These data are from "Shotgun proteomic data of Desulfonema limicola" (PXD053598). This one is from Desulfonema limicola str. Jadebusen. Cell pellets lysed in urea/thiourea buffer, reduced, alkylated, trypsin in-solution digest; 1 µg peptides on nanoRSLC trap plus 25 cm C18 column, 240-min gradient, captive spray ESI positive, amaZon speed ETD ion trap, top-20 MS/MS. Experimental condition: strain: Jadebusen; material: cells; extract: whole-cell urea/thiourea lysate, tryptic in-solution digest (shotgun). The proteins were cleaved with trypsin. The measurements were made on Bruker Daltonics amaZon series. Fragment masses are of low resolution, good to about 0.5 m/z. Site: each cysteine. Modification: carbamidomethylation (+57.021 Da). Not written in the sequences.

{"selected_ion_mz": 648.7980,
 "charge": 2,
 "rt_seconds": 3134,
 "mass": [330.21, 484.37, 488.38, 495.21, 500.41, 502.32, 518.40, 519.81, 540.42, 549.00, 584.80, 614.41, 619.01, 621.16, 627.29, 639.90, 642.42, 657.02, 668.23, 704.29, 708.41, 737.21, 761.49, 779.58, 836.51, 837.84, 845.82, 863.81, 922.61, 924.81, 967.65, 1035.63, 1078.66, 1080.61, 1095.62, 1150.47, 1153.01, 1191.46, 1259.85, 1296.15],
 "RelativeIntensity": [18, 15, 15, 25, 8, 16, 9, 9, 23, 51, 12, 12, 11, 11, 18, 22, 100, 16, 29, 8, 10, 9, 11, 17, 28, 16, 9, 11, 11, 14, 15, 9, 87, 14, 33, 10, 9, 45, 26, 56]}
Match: AEEMGHPGLLDK
Reliability: 0.99
Modified residues: none
Calculated monoisotopic mass: 1295.6180 Da
Precursor error: -28.2 ppm
Organism: Desulfonema limicola
Matched peaks: 488.38 -> y4; 642.42 -> y6; 779.58 -> y7; 836.51 -> y8; 967.65 -> y9; 484.37 -> y9^2; 549.00 -> y10^2; 330.21 -> b3; 922.61 -> b9; 1035.63 -> b10; 1150.47 -> b11; 761.49 -> y7-H2O; 627.29 -> a6; 518.40 -> b5 or b10^2; 639.90 -> parent-H2O^2